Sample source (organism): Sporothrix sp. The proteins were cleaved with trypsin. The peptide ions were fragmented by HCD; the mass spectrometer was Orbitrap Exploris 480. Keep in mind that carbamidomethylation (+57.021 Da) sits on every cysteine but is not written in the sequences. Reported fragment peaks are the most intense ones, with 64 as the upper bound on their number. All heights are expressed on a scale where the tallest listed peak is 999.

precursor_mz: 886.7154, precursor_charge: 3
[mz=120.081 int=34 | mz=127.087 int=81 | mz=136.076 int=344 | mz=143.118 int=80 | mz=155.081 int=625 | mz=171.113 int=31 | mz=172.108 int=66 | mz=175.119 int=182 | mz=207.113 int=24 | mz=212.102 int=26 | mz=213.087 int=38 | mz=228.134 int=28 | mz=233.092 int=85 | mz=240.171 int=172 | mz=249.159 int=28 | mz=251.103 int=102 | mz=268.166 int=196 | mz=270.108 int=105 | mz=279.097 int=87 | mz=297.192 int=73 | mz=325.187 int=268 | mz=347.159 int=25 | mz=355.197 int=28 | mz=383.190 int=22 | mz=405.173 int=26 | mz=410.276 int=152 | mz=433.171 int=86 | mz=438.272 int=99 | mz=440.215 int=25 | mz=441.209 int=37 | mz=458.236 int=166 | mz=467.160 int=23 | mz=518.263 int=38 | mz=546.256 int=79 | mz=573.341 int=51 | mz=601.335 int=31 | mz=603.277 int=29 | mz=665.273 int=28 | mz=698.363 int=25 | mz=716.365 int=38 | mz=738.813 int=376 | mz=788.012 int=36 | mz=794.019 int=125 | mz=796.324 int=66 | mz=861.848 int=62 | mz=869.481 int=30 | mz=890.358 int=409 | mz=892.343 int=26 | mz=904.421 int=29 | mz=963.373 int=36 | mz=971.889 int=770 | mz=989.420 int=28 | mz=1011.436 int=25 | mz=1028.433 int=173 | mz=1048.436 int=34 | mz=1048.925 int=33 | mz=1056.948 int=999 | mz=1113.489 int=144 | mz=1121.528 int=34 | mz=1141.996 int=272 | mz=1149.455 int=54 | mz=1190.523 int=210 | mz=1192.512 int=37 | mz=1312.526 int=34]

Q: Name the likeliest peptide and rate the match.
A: YDPGIGIYGMDFYCCMTRPGER [high]

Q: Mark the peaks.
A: 120.08 [imm. F], 127.09 [int PG-CO], 136.08 [imm. Y], 143.12 [int GI-CO], 155.08 [int PG], 171.11 [int GI], 175.12 [y1], 213.09 [int DP], 228.13 [int GIG], 251.10 [a2], 268.17 [int PGI], 270.11 [int DPG], 279.10 [b2], 325.19 [int PGIG], 383.19 [int DPGI], 433.17 [b4], 438.27 [int PGIGI], 441.21 [y4-NH3], 458.24 [y4], 467.16 [int YGMD], 518.26 [a5], 546.26 [b5], 601.34 [int PGIGIY], 603.28 [b6], 665.27 [y10²⁺], 716.37 [b7], 738.81 [y11²⁺], 794.02 [y20³⁺], 796.32 [y12²⁺], 861.85 [y13²⁺], 890.36 [y14²⁺], 963.37 [y15-NH3²⁺], 971.89 [y15²⁺], 1028.43 [y16²⁺], 1048.44 [y17-NH3²⁺], 1056.95 [y17²⁺], 1113.49 [y18²⁺], 1142.00 [y19²⁺], 1149.46 [y9-NH3], 1190.52 [y20²⁺], 1312.53 [y10-NH3]